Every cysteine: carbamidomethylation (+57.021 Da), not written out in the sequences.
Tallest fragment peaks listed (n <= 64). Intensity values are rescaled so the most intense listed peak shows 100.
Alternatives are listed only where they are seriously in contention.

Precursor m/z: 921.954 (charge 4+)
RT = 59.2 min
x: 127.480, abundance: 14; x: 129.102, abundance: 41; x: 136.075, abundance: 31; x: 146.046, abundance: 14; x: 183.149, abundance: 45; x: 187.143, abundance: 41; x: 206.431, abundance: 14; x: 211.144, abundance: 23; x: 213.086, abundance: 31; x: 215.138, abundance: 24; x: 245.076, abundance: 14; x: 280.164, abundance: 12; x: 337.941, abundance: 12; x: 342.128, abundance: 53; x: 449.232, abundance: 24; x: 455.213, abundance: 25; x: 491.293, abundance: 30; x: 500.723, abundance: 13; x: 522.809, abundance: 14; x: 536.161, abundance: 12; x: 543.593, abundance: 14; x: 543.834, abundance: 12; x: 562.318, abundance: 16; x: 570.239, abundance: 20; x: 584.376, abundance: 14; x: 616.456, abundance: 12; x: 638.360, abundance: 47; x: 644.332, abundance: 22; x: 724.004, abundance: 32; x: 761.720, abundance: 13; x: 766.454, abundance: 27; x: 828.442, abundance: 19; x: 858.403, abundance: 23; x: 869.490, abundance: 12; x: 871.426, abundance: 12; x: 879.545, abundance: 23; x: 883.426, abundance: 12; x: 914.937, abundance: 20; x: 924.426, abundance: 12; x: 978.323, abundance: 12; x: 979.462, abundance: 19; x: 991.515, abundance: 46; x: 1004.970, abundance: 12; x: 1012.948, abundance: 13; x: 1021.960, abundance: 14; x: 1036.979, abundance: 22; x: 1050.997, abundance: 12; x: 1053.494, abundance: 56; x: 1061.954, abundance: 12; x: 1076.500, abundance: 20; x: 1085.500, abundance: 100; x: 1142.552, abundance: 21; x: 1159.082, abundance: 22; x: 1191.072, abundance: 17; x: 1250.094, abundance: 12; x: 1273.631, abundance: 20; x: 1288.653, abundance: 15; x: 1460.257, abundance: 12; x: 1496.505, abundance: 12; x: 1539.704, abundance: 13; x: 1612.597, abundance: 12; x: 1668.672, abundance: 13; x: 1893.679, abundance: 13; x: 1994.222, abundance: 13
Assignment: TLQKLDEYLNSPLPDEIDENSM[Oxidation]EDIKFSTRK
Reliability: 0.90
Modified residues: oxidation on M22 | Monoisotopic mass: 3683.7876 Da | Protein: Chloride intracellular channel protein 4 (CLIC4, Q9Y696) | Taxon: Homo sapiens | Precursor neutral mass: 3683.787 Da | Residues the ladder does not order: T1-L2, Q3-L5, D6-E7, L9-L13, D18-M22, E23-D24, S28-K31
Ions assigned:
mz,ion
491.293,y4+
638.360,y5+
766.454,y6+
879.545,y7+
562.318,y9++
858.403,y14++
914.937,y15++
979.462,y16++
1036.979,y17++
1085.500,y18++
724.004,y18+++
215.138,b2+
584.376,b5+
828.442,b7+
991.515,b8+
129.102,y1-H2O+
1004.970,y17-CH4SO++
1076.500,y18-H2O++
1288.653,b11-NH3+
644.332,b11-H2O++
187.143,a2+
183.149,int(PL-CO)
211.144,int(PL)
213.086,int(PD)
245.076,int(DE)
342.128,int(PDE)
455.213,int(LPDE)
570.239,int(PDEID)
136.075,Imm-Y

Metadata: In terms of species, the sample is from Homo sapiens. Conditions of this sample: clinical group: histologically normal; time: fetal; material: ovary; extract: basic reversed-phase peptide fractionation; method: basic reversed-phase fractionation, LTQ Orbitrap Elite; fraction: 12. Proteins were proteolysed with trypsin. Precursor fragmentation: HCD.